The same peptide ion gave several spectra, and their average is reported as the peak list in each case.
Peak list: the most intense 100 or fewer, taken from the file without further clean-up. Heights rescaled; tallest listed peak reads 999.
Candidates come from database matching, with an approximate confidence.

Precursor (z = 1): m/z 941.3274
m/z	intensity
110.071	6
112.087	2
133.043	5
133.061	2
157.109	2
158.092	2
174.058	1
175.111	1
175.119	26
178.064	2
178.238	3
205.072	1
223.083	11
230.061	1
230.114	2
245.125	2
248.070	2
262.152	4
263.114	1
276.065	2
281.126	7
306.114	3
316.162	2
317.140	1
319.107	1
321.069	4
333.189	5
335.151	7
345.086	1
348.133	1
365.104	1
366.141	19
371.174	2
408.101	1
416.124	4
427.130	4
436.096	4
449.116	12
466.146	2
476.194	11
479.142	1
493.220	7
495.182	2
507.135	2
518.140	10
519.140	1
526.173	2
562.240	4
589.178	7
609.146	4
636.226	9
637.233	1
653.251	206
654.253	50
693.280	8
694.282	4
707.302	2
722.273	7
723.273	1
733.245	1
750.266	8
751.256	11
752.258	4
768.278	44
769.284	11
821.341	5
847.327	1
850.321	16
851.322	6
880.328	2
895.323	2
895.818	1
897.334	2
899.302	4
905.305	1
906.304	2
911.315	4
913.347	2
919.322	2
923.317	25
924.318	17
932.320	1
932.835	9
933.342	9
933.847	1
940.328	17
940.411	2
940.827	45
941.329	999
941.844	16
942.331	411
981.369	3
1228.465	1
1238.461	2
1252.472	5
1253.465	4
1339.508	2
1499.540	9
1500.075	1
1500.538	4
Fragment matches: 941.329 -> precursor, 942.331 -> precursor 13C, 653.251 -> y_5, 654.253 -> y_5 13C, 768.278 -> y_6, 175.119 -> y_1, 923.317 -> precursor-18, 924.318 -> precursor-18 13C, 449.116 -> b_3, 751.256 -> y_6-17, 769.284 -> y_6 13C, 476.194 -> y_4-17, 636.226 -> y_5-17, 750.266 -> y_6-18, 493.220 -> y_4, 133.043 -> imm C(cam), 333.189 -> y_3, 321.069 -> C(cam)C(cam) internal, 752.258 -> y_6-17 13C, 436.096 -> DC(cam)C(cam) internal, 262.152 -> y_2, 609.146 -> b_4, 276.065 -> DC(cam) internal, 157.109 -> y_1-18, 248.070 -> DC(cam)-28 internal, 112.087 -> imm R-17, 507.135 -> DC(cam)C(cam)A internal, 637.233 -> y_5-17 13C, 479.142 -> C(cam)C(cam)AS internal, 174.058 -> b_1, 319.107 -> C(cam)AS internal
Candidate sequences: {"(ac)-MDC(cam)C(cam)ASR": "very high, 99%"}
Calculated monoisotopic mass: 940.3201 Da
Cleavages seen: 6 of 6
Order not fixed by the main ion series: none

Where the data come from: Sample organism: Homo sapiens. Fragmentation mode: HCD.